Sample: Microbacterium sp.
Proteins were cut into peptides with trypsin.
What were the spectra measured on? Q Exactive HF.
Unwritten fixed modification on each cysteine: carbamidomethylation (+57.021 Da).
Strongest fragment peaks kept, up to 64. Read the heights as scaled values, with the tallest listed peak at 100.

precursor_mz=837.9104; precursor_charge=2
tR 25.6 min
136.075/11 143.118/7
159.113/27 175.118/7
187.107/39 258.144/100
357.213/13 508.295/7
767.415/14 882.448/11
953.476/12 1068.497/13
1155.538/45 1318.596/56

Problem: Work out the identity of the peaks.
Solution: imm. Y = 136.08; a2 = 159.11; y1 = 175.12; b2 = 187.11; b3 = 258.14; b4 = 357.21; y4 = 508.30; y7 = 767.42; y8 = 882.45; y9 = 953.48; y10 = 1068.50; y11 = 1155.54; y12 = 1318.60

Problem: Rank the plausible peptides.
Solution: SVAVYSDADATSPHVR
Reliability: firm, 99%

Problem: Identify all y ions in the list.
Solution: y1, y4, y7, y8, y9, y10, y11 and y12.

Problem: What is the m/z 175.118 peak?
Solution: You are looking at y1 at m/z 175.118, which corresponds to the last residue (R), charge 1+.